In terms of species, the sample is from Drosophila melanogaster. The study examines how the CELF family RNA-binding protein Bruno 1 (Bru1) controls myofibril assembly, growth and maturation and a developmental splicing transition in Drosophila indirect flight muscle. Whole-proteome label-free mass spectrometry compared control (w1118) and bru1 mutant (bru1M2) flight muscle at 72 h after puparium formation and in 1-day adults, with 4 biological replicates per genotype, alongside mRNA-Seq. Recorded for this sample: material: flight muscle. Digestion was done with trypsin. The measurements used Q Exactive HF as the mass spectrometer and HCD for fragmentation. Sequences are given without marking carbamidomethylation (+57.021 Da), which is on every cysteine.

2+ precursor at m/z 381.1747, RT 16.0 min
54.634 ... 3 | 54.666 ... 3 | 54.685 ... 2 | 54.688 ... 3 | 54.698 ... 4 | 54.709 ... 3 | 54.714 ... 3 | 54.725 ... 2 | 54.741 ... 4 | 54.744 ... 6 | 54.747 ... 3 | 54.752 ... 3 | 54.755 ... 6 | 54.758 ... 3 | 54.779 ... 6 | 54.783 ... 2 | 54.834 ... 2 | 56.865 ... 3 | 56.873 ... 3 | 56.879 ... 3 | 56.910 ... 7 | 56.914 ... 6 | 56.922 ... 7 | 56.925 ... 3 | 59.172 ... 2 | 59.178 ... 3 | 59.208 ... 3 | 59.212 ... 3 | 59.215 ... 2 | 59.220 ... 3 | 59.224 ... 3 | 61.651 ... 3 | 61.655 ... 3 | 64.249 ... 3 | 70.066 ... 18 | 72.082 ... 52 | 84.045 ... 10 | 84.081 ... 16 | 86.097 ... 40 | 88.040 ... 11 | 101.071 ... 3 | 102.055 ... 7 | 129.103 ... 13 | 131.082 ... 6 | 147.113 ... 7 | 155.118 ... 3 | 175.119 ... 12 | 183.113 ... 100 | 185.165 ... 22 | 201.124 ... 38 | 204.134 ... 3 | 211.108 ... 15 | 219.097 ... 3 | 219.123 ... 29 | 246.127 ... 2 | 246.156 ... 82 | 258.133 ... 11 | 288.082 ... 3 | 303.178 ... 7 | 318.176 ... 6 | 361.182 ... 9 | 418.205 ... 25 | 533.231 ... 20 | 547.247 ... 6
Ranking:
1) EVDGDAR (confidence 0.99)
Modifications: none
Calculated mass: 760.3351 Da
Error: -0.4 ppm
Explained intensity: 41%
Cleavages seen: 5 of 6
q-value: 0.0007
Residues whose order the peaks leave open: E1-V2
Identified fragments:
y2	246.156
imm V	72.082
a2	201.124
y4	418.205
y5	533.231
b2-H2O	211.108
y1	175.119
imm D	88.040
imm E-H2O	84.045
y3	361.182
a1	102.055
DGD internal	288.082